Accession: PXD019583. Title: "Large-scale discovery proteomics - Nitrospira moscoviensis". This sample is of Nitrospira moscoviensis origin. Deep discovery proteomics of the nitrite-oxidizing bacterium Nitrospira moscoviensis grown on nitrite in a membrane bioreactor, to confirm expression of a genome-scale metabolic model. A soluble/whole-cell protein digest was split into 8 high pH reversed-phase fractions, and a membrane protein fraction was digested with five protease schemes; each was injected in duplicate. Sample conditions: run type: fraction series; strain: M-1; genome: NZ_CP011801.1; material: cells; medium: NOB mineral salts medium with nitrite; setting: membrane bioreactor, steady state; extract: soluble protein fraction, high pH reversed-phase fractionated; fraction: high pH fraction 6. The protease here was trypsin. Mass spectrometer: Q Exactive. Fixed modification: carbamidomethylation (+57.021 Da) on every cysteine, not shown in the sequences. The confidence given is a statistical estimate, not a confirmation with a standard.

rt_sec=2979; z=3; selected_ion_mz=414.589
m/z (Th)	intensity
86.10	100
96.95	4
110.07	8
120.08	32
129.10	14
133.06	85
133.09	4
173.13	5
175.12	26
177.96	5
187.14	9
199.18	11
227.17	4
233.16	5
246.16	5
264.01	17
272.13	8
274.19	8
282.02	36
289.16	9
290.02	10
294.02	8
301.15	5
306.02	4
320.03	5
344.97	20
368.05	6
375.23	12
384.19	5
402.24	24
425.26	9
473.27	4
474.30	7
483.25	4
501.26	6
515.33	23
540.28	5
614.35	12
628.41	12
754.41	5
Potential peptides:
1. KGDTVLILINR, probability 0.99
Mods: none | Bonds covered: 7 of 10 | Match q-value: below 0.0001 | Taxon: Nitrospira moscoviensis | Observed mass: 1240.745 Da | Residues the ladder does not order: K1-D3, T4-V5
Fragment ions: 86.10 (imm(L/I)), 175.12 (y1), 402.24 (y3), 515.33 (y4), 628.41 (y5), 614.35 (b6), 199.18 (internal LI-CO), 289.16 (y2), 272.13 (y2-NH3), 501.26 (b5), 301.15 (b3), 384.19 (b4-H2O), 483.25 (b5-H2O), 473.27 (a5), 227.17 (internal LI)